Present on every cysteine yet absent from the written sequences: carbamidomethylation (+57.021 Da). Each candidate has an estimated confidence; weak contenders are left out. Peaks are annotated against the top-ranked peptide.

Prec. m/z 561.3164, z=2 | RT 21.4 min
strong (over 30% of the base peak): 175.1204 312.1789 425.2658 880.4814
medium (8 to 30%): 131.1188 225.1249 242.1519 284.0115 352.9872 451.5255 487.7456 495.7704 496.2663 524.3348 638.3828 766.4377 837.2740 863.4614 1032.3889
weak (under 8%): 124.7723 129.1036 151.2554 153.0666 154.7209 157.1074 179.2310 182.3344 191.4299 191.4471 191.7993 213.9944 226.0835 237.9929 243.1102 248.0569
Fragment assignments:
175.1204	y1
225.1249	b2-17
242.1519	b2
243.1102	QN internal
312.1789	y2
425.2658	y3
496.2663	y8-17(2+)
524.3348	y4
638.3828	y5
766.4377	y6
863.4614	y7-17
880.4814	y7
Best match: IQNQNVIHR (confidence 0.99)
Modified residues: none; Elemental formula: C47H80N18O14; Precursor error: +7.2 ppm; Share of listed intensity explained: 65%; Cleavages seen: 7 of 8; Source protein: DET1 homolog (DET1, Q7L5Y6); Position in protein: 13-21; Species: Homo sapiens

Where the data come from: The sample is from Homo sapiens. Enzyme: trypsin. Fragmentation: HCD.